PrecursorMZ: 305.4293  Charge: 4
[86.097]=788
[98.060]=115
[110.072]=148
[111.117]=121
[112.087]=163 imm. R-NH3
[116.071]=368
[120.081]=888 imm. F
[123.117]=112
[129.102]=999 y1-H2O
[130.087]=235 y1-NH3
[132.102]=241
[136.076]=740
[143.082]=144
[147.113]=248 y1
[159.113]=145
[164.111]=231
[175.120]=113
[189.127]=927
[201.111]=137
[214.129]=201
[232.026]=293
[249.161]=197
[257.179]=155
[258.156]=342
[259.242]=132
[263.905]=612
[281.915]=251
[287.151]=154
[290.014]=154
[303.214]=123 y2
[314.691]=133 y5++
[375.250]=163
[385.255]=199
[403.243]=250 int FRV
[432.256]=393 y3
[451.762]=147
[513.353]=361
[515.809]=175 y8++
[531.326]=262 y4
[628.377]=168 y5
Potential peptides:
#1 STFRVPVERK, probability 99%
Modifications: none | Formula: C54H91N17O15 | Theoretical neutral mass: 1217.6881 Da | Taxon: Homo sapiens | Residues whose order the peaks leave open: S1-T2, F3-V5

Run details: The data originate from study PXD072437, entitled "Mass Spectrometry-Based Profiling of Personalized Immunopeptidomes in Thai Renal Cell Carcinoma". Sample source (organism): Homo sapiens. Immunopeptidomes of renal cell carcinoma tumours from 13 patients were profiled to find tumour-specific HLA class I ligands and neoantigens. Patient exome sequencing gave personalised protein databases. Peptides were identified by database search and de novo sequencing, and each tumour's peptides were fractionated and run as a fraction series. The sample: material: kidney tumour tissue; clinical group: renal cell carcinoma; extract: HLA class I immunopeptides (W6/32 immunoprecipitation); fraction: 1. No digest: the peptides were measured without adding a protease. Spectrometer: Q Exactive HF.